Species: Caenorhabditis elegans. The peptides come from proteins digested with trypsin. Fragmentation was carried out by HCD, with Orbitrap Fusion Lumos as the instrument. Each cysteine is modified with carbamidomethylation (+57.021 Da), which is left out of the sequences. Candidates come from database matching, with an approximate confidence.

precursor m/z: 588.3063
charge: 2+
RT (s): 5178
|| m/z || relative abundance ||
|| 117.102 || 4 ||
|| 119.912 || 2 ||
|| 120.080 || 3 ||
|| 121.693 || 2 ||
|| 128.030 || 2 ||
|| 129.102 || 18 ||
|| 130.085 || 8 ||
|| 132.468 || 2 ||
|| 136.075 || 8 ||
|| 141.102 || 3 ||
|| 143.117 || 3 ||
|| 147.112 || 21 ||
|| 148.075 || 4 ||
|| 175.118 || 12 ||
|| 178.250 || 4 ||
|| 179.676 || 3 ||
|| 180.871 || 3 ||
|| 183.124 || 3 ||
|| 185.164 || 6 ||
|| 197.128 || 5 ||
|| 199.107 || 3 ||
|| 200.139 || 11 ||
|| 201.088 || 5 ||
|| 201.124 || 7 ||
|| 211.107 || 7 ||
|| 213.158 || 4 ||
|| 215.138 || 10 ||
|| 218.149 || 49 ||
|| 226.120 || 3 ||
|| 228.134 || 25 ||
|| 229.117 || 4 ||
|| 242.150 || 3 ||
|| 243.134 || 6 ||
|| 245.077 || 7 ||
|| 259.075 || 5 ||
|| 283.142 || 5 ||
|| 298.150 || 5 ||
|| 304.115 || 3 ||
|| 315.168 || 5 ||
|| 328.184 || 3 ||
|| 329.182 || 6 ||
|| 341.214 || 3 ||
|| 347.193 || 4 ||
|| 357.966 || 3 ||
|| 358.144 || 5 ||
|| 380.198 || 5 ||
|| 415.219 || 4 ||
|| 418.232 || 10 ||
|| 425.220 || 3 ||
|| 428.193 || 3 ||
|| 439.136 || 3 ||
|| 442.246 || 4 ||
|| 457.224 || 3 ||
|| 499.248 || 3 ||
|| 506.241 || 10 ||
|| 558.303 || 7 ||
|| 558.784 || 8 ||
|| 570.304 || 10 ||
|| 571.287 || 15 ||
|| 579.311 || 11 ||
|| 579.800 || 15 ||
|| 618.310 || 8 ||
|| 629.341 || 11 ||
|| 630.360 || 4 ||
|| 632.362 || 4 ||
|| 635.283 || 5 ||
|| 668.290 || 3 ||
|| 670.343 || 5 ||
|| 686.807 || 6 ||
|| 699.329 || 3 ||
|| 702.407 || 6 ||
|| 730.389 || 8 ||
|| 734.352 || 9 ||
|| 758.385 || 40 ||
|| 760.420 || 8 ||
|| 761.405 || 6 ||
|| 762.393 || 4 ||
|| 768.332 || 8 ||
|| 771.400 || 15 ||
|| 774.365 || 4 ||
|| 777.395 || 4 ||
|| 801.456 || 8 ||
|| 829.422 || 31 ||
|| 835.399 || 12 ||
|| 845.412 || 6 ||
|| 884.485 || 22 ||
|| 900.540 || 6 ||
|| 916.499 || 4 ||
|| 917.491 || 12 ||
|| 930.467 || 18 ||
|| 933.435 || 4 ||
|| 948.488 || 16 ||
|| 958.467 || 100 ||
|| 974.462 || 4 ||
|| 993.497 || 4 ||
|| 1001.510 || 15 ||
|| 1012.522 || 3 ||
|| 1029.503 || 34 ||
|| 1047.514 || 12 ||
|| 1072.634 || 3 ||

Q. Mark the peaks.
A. 147.112 [y1+ +K] | 218.149 [y2+ +A] | 347.193 [y3+ +E] | 418.232 [y4+ +A] | 618.310 [y6+ +AE] | 993.497 [y9+ +DFL] | 183.124 [b1+ +[+26.0157]-R] | 298.150 [b2+ +D] | 558.303 [b4+ +FL] | 629.341 [b5+ +A] | 315.168 [b5++] | 758.385 [b6+ +E] | 829.422 [b7+ +A] | 415.219 [b7++] | 958.467 [b8+ +E] | 1029.503 [b9+ +A] | 129.102 [y1-H2O+] | 130.085 [y1-NH3+] | 200.139 [y2-H2O+] | 201.124 [y2-NH3+] | 329.182 [y3-H2O+] | 428.193 [b3-NH3+] | 506.241 [b9-H2O++] | 730.389 [a6+] | 930.467 [a8+] | 1001.510 [a9+] | 579.311 [precursor-H2O++] | 579.800 [precursor-NH3++] | 201.088 [AE internal] | 120.080 [immonium F]

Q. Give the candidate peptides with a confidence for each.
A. [+26.0157]-RDFLAEAEAK
Match probability: 0.85